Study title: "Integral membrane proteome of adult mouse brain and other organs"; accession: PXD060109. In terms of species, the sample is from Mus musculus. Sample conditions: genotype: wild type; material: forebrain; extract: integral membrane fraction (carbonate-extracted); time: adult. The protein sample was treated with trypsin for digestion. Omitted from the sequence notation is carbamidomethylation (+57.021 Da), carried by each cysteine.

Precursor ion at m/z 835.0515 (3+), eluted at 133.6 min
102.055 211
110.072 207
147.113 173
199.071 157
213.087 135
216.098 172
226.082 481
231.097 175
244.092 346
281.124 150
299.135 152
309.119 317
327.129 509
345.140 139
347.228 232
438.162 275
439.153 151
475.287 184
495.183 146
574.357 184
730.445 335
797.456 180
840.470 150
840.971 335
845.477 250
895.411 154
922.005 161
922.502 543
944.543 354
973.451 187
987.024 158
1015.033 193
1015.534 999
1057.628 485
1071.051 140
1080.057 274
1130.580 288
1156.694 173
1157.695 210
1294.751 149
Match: (-17.03)-QYPWGVAEVENGEHCDFTILR (confidence 60%)
Marked peaks:
102.055 → immonium E
110.072 → immonium H
973.451 → y17++
895.411 → y15++